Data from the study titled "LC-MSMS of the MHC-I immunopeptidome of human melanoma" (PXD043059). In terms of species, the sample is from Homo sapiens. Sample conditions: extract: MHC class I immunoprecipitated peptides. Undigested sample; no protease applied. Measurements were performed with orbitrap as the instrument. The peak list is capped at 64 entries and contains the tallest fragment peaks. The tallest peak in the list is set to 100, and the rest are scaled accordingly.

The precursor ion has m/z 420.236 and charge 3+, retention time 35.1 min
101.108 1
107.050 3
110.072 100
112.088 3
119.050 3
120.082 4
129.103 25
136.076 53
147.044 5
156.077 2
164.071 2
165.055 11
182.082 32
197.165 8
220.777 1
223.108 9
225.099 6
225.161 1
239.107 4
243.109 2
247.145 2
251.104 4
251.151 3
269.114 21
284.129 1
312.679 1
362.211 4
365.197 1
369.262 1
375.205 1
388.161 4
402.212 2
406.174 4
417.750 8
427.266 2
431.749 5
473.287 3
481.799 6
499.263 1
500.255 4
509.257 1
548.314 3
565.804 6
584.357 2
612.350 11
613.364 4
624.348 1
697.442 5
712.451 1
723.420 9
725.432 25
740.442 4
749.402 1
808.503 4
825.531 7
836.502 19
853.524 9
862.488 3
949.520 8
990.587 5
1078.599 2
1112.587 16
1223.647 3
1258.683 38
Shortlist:
* KINREVLHSY (confidence 0.99)
Explained intensity: 60%; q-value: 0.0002; Source protein: Mitochondrial-processing peptidase subunit alpha (PMPCA, Q10713); Protein positions: 232-241; Taxon: Homo sapiens; Measured neutral mass: 1257.686 Da; Residues whose order the peaks leave open: N3-V6
Explained peaks: 101.108 is a1 | 110.072 is imm. H | 112.088 is imm. R-NH3 | 136.076 is imm. Y | 164.071 is y1-H2O | 182.082 is y1 | 225.099 is int(HS) | 225.161 is b2-NH3 | 251.104 is y2-H2O | 251.151 is int(LH) | 269.114 is y2 | 312.679 is b5-NH3^2 | 362.211 is b6-NH3^2 | 388.161 is y3-H2O | 406.174 is y3 | 427.266 is b7^2 | 499.263 is int(NREV) | 500.255 is y8-H2O^2 | 509.257 is y8^2 | 565.804 is y9^2 | 624.348 is b5-NH3 | 712.451 is a6 | 723.420 is b6-NH3 | 740.442 is b6 | 825.531 is a7 | 836.502 is b7-NH3 | 853.524 is b7 | 990.587 is b8 | 1112.587 is y9-H2O